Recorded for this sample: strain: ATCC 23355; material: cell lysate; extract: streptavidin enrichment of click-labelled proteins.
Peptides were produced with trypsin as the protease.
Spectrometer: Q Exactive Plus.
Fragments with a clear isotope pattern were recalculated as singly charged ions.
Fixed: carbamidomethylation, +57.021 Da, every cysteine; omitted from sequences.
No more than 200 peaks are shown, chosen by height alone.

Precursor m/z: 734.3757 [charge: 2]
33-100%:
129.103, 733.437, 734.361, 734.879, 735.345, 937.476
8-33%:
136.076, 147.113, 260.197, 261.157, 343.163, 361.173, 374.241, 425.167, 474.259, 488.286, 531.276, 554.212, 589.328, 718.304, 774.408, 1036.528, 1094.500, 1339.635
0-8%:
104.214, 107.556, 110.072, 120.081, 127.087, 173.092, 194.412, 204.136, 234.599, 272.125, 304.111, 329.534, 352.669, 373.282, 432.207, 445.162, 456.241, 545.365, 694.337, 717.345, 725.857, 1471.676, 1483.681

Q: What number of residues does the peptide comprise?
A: Peptide length = 14 residues.

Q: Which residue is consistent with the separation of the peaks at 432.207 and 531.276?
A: The residue mass of valine (V) is 99.068, which matches the gap of 99.069.

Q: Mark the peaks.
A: y1 = 147.113, y2 = 204.136, y3 = 261.157, y4 = 374.241, y5 = 488.286, y6 = 589.328, y8 = 774.408, y9 = 937.476, y10 = 1036.528, y13 = 1339.635, b4 = 432.207, b5 = 531.276, b6 = 694.337, b10 = 1094.500, y1-H2O = 129.103, prec-NH3²⁺ = 725.857, int SSE = 304.111, Imm-Y = 136.076

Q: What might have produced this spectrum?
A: KSSEVYGQTNIGGK [secure]